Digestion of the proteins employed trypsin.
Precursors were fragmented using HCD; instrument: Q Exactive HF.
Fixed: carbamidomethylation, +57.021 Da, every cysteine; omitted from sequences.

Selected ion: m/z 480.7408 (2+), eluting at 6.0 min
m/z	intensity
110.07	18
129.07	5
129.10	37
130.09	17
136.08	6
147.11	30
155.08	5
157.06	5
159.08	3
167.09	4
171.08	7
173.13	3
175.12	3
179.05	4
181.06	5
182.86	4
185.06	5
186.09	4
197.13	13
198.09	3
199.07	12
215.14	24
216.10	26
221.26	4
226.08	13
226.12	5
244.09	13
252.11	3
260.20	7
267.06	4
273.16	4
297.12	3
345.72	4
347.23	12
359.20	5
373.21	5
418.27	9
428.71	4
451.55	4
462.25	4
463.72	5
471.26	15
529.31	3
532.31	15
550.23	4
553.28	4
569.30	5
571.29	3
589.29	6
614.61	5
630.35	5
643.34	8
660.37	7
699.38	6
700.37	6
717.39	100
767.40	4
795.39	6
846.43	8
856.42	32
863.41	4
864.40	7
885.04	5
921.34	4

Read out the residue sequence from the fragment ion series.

The precursor m/z of 480.7408 at charge 2+ translates to a neutral mass of 959.467 Da.

y ladder, read from the C-terminal end, beginning with water plus a proton (19.018):
y1 147.11: +128.09 = K
y2 260.20: +113.09 = L/I
y3 347.23: +87.03 = S
y4 418.27: +71.04 = A
y5 532.31: +114.04 = N
y6 660.37: +128.06 = Q
y7 717.39: +57.02 = G
y8 846.43: +129.04 = E
Gap between the last y ion and the whole peptide (MH+): 114.04 = N

It matches NEGQNASIK, which is 959.467 Da by calculation. The masses do not tell L from I, so that choice is not read from the ladders.

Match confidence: 0.99
Interpreted peaks: 717.39 = y7, 129.10 = y1-H2O, 147.11 = y1, 216.10 = a2, 130.09 = y1-NH3, 532.31 = y5, 226.08 = b2-H2O, 244.09 = b2, 347.23 = y3, 418.27 = y4, 643.34 = y6-NH3, 846.43 = y8, 660.37 = y6, 260.20 = y2, 699.38 = y7-H2O, 359.20 = y7++, 186.09 = int GQ, 159.08 = int AS